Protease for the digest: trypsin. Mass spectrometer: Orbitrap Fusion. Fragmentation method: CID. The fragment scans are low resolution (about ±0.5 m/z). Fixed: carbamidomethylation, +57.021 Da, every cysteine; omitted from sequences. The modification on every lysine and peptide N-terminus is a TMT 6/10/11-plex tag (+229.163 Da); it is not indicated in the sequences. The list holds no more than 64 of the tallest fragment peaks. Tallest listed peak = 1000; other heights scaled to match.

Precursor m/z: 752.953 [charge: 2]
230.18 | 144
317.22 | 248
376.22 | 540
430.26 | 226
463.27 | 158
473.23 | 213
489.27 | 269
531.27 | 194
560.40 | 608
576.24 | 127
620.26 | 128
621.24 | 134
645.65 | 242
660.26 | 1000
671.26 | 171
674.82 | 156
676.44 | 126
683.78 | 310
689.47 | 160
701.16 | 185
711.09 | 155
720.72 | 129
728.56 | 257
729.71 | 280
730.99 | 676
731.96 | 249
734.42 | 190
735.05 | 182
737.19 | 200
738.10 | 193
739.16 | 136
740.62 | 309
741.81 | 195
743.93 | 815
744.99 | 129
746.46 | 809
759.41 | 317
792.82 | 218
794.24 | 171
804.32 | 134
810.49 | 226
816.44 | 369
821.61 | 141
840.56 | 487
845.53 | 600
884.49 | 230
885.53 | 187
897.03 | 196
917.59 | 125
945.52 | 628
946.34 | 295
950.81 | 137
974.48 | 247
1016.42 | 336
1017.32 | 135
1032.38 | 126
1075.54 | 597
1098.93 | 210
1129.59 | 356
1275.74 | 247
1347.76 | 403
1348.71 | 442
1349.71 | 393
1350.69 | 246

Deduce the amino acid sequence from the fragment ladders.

Taking the precursor at m/z 752.953 with its charge of 2+, we get a neutral mass of 1503.891 Da.

Stepping through the y ions from the C-terminus, beginning from water plus a proton (19.018):
y1 376.22: +357.20 = K(+229.16)
y2 489.27: +113.05 = L/I
y3 560.40: +71.13 = A
y4 689.47: +129.07 = E
y5 746.46: +56.99 = G
y6 845.53: +99.07 = V
y7 974.48: +128.95 = E
y8 1075.54: +101.06 = T
Subtracting the last y ion from MH+: 429.36 = a gap that fits A + E, or L/I + S, or T + V, after taking off the terminal +229.16 (order open)

In the b series, reading runs from the N-terminus and begins at a proton (1.007):
b1 317.22: +316.21 = S with the terminal +229.16
b2 430.26: +113.04 = L/I
b3 531.27: +101.01 = T
b4 660.26: +128.99 = E
b5 759.41: +99.15 = V
b6 816.44: +57.03 = G
b7 945.52: +129.08 = E
b8 1016.42: +70.90 = A
b9 1129.59: +113.17 = L/I
From the final b ion to the full peptide (MH+, water subtracted): 357.30 = K(+229.16)

Calculated mass 1503.891 Da; matched peptide SITEVGEALK. The mass differences alone cannot distinguish L from I.

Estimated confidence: 99%
Peak assignments: 317.22 is b1, 376.22 is y1, 430.26 is b2, 489.27 is y2, 531.27 is b3, 560.40 is y3, 660.26 is b4, 689.47 is y4, 743.93 is p-H2O 2+, 746.46 is y5, 759.41 is b5, 816.44 is b6, 845.53 is y6, 945.52 is b7, 946.34 is b7 isotope, 974.48 is y7, 1016.42 is b8, 1017.32 is b8 isotope, 1075.54 is y8, 1129.59 is b9